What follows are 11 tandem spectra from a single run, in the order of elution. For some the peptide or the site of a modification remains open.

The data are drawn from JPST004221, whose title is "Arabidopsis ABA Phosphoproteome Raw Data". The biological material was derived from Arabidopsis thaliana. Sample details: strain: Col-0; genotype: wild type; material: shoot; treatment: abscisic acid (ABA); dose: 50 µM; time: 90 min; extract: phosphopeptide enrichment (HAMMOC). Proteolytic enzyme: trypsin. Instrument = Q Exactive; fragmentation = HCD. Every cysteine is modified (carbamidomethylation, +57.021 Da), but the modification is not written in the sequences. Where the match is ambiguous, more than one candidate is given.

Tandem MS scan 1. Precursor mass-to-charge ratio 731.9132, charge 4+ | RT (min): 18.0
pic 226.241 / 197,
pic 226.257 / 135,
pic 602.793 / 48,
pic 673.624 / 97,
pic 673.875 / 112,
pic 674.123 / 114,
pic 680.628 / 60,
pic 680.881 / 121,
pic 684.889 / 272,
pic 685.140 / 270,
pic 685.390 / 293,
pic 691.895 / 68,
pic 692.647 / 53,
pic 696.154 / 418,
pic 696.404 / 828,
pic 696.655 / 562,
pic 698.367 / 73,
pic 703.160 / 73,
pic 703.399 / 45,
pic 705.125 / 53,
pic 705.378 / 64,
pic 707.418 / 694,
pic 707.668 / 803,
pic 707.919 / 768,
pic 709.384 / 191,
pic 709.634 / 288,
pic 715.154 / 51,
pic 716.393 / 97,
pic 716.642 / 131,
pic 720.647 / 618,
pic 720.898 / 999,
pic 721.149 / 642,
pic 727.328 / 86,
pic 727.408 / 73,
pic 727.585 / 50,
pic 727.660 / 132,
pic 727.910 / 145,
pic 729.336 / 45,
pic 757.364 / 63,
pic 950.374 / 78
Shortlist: no confident match
Measured neutral mass: 2923.624 Da

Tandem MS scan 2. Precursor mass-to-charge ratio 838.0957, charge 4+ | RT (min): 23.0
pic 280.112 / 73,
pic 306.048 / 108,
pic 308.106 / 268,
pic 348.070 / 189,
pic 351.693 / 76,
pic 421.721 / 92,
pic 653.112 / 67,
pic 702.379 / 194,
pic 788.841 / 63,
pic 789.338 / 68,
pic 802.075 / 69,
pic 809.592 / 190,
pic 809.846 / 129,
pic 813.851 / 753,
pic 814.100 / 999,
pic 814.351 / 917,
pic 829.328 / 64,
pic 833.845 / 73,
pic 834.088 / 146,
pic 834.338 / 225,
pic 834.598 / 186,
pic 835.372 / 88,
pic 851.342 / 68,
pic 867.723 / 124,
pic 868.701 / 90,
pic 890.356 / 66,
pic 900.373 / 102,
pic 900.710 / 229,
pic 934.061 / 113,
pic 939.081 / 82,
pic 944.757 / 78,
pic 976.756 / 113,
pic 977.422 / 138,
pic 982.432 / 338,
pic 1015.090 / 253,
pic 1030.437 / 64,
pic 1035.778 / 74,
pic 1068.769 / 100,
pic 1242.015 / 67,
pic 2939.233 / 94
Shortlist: unknown
Measured neutral mass: 3348.354 Da

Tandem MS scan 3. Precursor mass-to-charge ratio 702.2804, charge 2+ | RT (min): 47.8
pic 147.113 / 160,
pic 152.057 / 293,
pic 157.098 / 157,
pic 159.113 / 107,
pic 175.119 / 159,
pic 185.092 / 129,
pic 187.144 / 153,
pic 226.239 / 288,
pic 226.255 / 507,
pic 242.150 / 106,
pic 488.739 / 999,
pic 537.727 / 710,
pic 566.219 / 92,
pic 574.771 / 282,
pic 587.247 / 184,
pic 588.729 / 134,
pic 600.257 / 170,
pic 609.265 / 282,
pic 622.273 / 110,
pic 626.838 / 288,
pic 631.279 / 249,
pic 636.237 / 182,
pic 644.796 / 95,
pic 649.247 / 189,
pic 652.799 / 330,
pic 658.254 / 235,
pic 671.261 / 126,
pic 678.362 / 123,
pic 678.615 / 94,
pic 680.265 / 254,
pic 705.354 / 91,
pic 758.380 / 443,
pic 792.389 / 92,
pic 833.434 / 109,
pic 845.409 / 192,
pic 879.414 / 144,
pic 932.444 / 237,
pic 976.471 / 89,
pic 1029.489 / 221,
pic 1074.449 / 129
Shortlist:
1. (ac)-MASEAS(ph)PSSSATR (0.50)
2. (ac)-MAS(ph)EASPSSSATR (0.05)
3. other (0.45)
Positional isomers that this scan does not fully resolve.
Measured neutral mass: 1402.546 Da
Annotated peaks (top candidate): 175.12: y1, 705.35: y7, 845.41: y9-H3PO4

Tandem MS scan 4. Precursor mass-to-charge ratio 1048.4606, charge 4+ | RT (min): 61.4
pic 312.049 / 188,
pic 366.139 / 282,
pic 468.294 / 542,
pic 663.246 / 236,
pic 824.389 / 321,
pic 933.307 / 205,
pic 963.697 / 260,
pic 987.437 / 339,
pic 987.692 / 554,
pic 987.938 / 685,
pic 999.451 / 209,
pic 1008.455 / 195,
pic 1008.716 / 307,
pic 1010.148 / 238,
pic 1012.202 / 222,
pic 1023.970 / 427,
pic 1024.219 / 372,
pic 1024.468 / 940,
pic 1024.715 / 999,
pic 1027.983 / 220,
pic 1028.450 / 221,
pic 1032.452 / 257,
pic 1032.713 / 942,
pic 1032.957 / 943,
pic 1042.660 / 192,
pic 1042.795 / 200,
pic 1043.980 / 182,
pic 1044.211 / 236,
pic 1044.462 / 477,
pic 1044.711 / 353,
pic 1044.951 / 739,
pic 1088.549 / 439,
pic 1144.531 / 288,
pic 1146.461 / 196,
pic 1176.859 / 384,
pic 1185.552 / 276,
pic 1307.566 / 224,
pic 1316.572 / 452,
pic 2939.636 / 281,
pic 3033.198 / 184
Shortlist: no confident match
Measured neutral mass: 4189.813 Da

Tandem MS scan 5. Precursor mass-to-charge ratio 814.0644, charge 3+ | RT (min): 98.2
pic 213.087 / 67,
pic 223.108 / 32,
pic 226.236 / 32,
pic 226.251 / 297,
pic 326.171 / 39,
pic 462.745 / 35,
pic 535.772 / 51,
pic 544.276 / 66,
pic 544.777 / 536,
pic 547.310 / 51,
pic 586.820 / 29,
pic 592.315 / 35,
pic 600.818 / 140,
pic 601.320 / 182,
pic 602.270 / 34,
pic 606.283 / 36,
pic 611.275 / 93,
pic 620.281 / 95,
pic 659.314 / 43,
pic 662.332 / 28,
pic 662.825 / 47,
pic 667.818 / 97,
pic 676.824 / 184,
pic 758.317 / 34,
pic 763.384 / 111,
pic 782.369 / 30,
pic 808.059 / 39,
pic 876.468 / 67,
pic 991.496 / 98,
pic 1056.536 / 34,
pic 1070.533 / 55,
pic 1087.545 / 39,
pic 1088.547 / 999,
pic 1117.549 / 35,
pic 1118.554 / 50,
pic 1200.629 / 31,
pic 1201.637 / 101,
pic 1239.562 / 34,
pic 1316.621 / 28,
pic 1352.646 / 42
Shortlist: no reliable match
Measured neutral mass: 2439.171 Da

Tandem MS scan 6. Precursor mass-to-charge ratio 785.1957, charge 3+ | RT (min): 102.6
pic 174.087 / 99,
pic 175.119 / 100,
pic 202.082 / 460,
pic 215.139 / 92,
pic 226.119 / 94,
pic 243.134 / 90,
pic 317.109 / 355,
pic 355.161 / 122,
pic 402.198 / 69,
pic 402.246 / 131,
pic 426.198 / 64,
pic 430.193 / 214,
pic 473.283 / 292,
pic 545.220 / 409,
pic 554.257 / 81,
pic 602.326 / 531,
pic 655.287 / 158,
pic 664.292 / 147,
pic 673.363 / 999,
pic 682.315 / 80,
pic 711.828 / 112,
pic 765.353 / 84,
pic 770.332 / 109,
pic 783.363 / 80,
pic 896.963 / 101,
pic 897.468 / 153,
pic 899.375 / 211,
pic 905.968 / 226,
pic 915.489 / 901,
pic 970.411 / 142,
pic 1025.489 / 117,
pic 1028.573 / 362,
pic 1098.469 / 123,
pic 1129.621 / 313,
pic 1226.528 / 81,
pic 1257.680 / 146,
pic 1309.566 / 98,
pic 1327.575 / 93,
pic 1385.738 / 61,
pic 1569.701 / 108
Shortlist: no peptide assigned
Measured neutral mass: 2352.565 Da
A peptide near this m/z would explain some peaks: NSDIDPQEAQQTLEIAEANLR, 3+, precursor 785.72. Ions: 175.12: y1, 202.08: b2, 317.11: b3, 402.25: y3, 430.19: b4, 473.28: y4, 545.22: b5, 602.33: y5, 673.36: y6, 770.33: b7, 899.38: b8, 915.49: y8, 970.41: b9, 1028.57: y9, 1098.47: b10, 1129.62: y10, 1226.53: b11, 1257.68: y11, 1327.58: b12, 1385.74: y12, 1569.70: b14

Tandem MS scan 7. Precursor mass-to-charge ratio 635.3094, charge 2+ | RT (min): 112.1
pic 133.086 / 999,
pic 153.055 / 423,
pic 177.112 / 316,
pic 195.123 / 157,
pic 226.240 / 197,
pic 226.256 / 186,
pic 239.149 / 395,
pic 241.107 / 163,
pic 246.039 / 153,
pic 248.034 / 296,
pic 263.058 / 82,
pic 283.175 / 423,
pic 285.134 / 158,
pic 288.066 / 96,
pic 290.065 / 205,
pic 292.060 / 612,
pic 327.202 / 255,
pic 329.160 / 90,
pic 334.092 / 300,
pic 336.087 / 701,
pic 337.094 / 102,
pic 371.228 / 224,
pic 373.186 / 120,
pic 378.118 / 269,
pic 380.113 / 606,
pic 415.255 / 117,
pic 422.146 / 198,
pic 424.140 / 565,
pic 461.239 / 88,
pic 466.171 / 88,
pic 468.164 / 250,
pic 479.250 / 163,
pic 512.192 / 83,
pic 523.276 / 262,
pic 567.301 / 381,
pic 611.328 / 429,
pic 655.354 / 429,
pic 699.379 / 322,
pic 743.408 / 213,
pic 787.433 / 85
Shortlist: no peptide assigned
Measured neutral mass: 1268.604 Da

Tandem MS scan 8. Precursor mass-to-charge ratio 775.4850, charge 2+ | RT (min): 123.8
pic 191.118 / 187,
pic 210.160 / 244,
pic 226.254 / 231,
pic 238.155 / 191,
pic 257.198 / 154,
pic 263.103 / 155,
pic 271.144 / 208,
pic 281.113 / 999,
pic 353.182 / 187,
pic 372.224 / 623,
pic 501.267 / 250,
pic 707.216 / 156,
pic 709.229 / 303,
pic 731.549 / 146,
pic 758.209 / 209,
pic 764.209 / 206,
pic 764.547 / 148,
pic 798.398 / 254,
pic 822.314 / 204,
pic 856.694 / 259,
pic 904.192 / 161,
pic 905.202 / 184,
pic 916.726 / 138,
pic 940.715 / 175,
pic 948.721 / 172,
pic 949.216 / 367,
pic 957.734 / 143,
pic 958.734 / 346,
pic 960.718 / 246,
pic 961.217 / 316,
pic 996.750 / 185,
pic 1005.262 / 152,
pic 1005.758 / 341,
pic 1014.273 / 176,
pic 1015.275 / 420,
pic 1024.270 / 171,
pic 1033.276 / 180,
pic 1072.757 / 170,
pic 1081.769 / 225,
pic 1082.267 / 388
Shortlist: unassigned
Measured neutral mass: 1548.955 Da

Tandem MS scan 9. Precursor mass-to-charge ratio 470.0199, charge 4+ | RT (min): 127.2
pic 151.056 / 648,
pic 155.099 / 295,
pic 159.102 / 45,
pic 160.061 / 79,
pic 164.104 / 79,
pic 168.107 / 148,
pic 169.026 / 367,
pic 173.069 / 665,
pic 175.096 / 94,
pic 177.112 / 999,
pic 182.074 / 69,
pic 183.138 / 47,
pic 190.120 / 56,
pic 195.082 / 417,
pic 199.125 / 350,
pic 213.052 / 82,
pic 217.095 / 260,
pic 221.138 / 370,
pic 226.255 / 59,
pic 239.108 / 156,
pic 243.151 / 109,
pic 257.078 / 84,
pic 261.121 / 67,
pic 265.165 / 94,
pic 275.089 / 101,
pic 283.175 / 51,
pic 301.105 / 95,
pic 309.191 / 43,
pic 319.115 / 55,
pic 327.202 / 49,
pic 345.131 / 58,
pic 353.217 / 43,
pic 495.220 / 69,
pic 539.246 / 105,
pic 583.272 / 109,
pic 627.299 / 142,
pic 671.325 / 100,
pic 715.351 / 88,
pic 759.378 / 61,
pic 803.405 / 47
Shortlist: unidentified
Measured neutral mass: 1876.050 Da

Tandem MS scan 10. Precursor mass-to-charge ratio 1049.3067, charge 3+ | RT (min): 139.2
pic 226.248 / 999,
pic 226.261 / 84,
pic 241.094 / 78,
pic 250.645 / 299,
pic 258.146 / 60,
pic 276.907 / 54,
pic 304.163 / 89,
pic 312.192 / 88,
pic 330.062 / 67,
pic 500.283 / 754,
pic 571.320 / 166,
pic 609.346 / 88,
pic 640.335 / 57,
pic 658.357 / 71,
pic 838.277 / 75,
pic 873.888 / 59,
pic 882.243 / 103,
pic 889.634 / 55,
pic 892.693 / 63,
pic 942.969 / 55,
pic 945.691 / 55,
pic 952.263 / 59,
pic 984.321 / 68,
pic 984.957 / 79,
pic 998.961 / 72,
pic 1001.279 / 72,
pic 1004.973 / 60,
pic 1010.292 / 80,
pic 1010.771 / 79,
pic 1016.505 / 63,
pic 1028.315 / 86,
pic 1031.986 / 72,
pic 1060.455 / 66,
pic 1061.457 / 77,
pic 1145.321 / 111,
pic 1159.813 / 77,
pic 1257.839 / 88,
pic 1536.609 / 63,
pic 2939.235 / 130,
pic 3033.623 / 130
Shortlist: no reliable match
Measured neutral mass: 3144.898 Da

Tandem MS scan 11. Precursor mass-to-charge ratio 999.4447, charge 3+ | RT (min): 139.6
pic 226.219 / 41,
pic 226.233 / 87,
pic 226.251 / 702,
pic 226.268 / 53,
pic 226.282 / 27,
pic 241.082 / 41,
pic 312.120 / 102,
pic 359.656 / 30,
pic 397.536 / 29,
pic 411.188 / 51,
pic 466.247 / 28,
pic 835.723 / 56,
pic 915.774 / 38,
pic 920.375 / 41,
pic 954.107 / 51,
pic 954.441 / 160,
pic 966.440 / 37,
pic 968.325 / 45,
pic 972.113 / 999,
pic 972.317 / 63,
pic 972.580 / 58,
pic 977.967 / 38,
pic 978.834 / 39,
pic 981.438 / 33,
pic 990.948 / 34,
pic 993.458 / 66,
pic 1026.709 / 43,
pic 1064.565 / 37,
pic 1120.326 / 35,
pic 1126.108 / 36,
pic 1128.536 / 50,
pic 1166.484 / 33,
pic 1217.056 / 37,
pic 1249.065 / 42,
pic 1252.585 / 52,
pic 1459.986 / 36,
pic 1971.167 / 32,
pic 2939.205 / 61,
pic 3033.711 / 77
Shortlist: no reliable match
Measured neutral mass: 2995.312 Da